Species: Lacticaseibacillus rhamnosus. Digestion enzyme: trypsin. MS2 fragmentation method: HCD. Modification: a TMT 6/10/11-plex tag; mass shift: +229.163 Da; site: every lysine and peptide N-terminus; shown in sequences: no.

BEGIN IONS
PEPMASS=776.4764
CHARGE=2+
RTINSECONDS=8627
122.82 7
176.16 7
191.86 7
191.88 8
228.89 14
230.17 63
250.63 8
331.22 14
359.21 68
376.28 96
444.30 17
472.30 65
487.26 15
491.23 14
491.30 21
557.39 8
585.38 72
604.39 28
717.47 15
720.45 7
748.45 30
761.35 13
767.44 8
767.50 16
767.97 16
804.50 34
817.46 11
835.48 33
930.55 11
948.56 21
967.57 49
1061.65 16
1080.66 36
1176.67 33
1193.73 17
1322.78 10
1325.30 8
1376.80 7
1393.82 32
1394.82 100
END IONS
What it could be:
#1 EILYSILDK	99%
Modified residues: only the fixed ones | Formula: C67[13C]8H124N12[15N]2O20 | Intensity explained: 73% | Bond coverage: 8 of 8 | Protein: Probable potassium transport system protein Kup (kup, A0A0M2FYX8) | Protein positions: 511-519 | Species: Lacticaseibacillus rhamnosus | Observed mass: 1550.938 Da | Stretches of unproven order: none
Fragment ions: 230.17 (intact tag); 331.22 (a1); 359.21 (b1); 376.28 (y1); 444.30 (a2); 472.30 (b2); 491.30 (y2); 557.39 (a3); 585.38 (b3); 604.39 (y3); 717.47 (y4); 720.45 (a4); 748.45 (b4); 804.50 (y5); 817.46 (b5-H2O); 835.48 (b5); 930.55 (b6-H2O); 948.56 (b6); 967.57 (y6); 1061.65 (b7); 1080.66 (y7); 1176.67 (b8); 1193.73 (y8)